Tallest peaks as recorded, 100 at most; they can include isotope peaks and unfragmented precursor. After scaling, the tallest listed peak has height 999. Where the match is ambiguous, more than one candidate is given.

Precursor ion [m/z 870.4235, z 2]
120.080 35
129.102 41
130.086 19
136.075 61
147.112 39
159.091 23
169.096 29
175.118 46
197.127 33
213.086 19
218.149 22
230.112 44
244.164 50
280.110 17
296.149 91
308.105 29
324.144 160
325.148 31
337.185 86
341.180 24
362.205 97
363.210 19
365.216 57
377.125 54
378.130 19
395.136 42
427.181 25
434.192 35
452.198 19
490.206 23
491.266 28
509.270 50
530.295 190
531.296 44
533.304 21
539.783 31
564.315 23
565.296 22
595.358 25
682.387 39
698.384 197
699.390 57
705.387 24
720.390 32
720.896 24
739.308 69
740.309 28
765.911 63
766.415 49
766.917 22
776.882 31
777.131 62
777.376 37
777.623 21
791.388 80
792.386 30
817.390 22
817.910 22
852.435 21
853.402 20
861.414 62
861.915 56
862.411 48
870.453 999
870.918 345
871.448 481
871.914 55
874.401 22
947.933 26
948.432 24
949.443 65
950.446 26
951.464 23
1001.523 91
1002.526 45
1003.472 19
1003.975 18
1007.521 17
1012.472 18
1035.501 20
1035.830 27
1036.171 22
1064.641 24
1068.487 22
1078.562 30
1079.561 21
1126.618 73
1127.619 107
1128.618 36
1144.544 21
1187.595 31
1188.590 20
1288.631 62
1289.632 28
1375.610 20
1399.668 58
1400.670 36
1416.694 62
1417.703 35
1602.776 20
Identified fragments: nothing assigned
Proposed sequence: no reliable match
Observed mass: 1738.832 Da

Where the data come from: For digestion, trypsin was used. Spectra were acquired by HCD fragmentation; the instrument was Q Exactive.